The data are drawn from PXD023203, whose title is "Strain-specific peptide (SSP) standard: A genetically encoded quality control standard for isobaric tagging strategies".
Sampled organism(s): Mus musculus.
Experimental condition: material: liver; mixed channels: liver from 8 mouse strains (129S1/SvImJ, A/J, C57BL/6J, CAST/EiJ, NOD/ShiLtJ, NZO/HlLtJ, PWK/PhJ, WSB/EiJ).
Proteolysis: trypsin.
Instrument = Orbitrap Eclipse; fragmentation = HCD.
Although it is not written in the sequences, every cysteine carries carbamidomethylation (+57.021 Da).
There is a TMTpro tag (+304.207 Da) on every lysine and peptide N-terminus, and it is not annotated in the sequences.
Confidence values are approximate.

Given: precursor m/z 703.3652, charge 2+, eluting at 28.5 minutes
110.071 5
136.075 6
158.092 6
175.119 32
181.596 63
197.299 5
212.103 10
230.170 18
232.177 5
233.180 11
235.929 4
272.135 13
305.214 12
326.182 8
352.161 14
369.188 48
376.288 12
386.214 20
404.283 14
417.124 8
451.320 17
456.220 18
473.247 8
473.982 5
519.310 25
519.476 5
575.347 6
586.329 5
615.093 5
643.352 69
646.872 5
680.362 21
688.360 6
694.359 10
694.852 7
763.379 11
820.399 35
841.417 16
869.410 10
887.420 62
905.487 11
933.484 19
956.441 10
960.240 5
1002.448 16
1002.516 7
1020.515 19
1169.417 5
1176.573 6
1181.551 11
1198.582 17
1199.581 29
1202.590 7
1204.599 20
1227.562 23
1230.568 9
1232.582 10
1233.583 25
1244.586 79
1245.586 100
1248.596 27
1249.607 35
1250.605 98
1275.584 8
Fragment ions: y6 at 643.352, y8 at 887.420, y3-NH3 at 369.188, b5 at 820.399, y1 at 175.119, b2 at 519.310, y3 at 386.214, b7 at 1020.515, b6 at 933.484, y4-NH3 at 456.220, y9 at 1002.448, b1 at 404.283, y2-NH3 at 272.135, a1 at 376.288, tag ion at 305.214, a6 at 905.487, b4 at 763.379, precursor-H2O++ at 694.359, y8-H2O at 869.410, y4 at 473.247, int(DS(+27.99)EG) at 417.124, precursor-NH3++ at 694.852, y1-NH3 at 158.092, y5 at 586.329
Interpretation: VDS(+27.99)EGISPNR (90%)
Modified residues: formylation on S3 | Theoretical neutral mass: 1404.7170 Da | Precursor mass error: -0.8 ppm | Share of listed intensity explained: 39% | Protein match: Peroxisomal multifunctional enzyme type 2 (Hsd17b4, P51660) | Protein positions: 302-311 | Organism: Mus musculus | Observed mass: 1404.716 Da